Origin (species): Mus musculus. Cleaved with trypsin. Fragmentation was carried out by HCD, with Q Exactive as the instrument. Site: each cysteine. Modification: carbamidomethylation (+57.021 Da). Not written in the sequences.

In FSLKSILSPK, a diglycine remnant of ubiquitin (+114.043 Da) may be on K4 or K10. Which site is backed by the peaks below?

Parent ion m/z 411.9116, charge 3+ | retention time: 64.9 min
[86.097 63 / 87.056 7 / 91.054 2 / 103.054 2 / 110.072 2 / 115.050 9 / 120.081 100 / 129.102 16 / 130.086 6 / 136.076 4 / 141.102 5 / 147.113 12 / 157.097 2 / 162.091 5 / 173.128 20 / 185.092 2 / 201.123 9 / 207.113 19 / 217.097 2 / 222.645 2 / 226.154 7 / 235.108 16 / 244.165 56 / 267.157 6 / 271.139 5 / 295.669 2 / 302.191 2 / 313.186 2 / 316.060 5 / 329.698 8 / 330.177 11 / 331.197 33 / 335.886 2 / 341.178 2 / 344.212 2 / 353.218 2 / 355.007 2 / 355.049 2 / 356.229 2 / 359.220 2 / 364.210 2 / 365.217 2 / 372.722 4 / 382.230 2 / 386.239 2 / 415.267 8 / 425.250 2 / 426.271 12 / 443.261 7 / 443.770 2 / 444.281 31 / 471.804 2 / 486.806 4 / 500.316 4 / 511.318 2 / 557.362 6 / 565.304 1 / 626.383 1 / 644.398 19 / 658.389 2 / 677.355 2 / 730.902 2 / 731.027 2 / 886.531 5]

Localization to K4 is in line with y(2) at 244.165, y(3) at 331.197 and y(4) at 444.281; localization to K10 is not. The peptide is FSLK(+114.04)SILSPK, with the modification on K4.

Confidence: confident, 99%
Labelled peaks: {"imm. L/I": 86.097, "imm. F": 120.081, "y(1)-H2O": 129.102, "y(1)-NH3": 130.086, "y(1)": 147.113, "y(3)-H2O 2+": 157.097, "internal SL-CO": 173.128, "internal SP": 185.092, "internal SL": 201.123, "a(2)": 207.113, "b(2)-H2O": 217.097, "y(4) 2+": 222.645, "y(2)-H2O": 226.154, "b(2)": 235.108, "y(2)": 244.165, "b(4) 2+": 295.669, "y(3)-H2O": 313.186, "b(3)-H2O": 330.177, "y(3)": 331.197, "internal LK(+114.04)": 356.229, "y(4)-H2O": 426.271, "b(7)-H2O 2+": 443.261, "y(7) 2+": 443.770, "y(4)": 444.281, "y(8) 2+": 500.316, "y(5)": 557.362, "y(6)-H2O": 626.383, "y(6)": 644.398, "b(5)": 677.355, "y(7)": 886.531}